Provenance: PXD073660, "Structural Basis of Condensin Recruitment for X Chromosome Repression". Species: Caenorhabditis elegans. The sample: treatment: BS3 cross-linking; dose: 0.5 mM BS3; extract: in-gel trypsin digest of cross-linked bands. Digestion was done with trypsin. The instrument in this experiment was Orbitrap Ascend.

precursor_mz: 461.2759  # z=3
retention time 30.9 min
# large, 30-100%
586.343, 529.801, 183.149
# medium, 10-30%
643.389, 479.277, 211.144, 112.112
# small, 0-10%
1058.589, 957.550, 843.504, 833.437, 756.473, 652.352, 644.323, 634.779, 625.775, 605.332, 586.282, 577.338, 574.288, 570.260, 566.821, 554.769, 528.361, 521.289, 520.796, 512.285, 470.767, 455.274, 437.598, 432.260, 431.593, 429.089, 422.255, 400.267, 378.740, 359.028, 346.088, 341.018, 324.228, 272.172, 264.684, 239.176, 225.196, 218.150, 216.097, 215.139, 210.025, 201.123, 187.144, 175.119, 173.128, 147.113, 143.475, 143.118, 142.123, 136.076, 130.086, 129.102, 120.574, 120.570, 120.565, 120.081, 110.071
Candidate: (+26)-ALLTNSLDKKPR
Estimated confidence: moderate, 80%
Neutral mass: 1380.806 Da
Fragment annotation: {"int. SL-CO": 173.128, "y1": 175.119, "a2": 183.149, "int. LT-CO": 187.144, "int. SL": 201.123, "b2": 211.144, "int. LT": 215.139, "int. TN": 216.097, "y4^2+": 264.684, "y2": 272.172, "b3": 324.228, "y6^2+": 378.740, "y3": 400.267, "y7^2+": 422.255, "prec-H2O^3+": 455.274, "y8-NH3^2+": 470.767, "y8^2+": 479.277, "y9-H2O^2+": 520.796, "y9-NH3^2+": 521.289, "y4": 528.361, "y9^2+": 529.801, "y10-H2O^2+": 577.338, "y10^2+": 586.343, "y5": 643.389, "y6": 756.473, "y7": 843.504, "y8": 957.550, "y9": 1058.589}